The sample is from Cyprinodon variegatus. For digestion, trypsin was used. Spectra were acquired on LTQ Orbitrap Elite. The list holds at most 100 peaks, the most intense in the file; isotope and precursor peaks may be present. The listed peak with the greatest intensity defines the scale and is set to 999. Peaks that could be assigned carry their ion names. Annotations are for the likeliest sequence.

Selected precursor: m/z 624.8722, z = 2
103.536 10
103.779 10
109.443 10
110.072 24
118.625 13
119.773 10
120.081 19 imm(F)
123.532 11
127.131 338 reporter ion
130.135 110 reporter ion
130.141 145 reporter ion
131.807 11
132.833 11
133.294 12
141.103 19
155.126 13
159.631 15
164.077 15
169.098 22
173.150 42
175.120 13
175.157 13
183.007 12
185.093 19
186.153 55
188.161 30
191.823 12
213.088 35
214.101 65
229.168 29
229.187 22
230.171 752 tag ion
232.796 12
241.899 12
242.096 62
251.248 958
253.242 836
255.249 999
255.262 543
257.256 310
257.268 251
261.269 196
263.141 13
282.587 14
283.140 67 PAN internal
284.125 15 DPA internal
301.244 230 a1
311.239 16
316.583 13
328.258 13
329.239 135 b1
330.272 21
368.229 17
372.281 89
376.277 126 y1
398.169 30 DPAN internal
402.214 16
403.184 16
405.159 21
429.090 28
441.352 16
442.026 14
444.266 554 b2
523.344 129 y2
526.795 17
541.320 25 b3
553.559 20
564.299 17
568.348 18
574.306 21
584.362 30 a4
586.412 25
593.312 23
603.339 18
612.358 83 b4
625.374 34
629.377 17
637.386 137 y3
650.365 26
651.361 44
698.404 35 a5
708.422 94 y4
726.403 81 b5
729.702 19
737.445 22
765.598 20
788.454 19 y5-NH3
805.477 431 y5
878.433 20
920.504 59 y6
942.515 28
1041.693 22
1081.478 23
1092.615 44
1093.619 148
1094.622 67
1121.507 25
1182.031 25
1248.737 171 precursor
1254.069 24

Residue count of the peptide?
Length: 7 residues.

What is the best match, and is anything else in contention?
{"[+229.1629]-VDPANFK[+229.1629]": "very strong, 99%"}